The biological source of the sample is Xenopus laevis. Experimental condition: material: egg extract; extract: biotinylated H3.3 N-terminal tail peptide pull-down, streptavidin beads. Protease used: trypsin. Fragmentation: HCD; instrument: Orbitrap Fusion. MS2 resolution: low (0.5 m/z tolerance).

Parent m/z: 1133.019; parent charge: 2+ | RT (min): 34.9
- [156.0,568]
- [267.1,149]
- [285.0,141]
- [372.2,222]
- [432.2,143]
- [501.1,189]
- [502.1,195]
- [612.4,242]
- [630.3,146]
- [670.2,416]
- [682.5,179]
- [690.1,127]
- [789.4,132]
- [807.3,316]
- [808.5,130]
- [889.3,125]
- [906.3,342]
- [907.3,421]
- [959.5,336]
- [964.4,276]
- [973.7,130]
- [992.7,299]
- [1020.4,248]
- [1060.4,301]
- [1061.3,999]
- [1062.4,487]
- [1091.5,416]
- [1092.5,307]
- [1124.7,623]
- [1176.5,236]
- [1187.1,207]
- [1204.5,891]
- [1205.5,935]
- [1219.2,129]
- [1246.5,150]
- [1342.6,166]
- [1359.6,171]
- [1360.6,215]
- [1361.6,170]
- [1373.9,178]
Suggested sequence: SLFHNAHVNALPNGYEESEH (prob. 99%)
Modified residues: none; Chemical formula: C99H141N29O33; Calculated monoisotopic mass: 2264.0247 Da; Matched intensity: 65%; Cleavages seen: 13 of 19; Precursor neutral mass: 2264.023 Da
Identified fragments:
- y1, 156.0
- y2, 285.0
- y3, 372.2
- y4, 501.1
- y5, 630.3
- y8, 964.4
- y9, 1061.3
- y12, 1359.6
- y17^2+, 959.5
- b6, 670.2
- b7, 807.3
- b8, 906.3
- b9, 1020.4
- b10, 1091.5
- b11, 1204.5
- y12-NH3, 1342.6
- b8-NH3, 889.3
- a11, 1176.5
- y14-H2O^2+ or b7-H2O, 789.4
- parent-NH3^2+, 1124.7
- b7 M+1, 808.5
- y9 M+1, 1062.4
- b10 M+1, 1092.5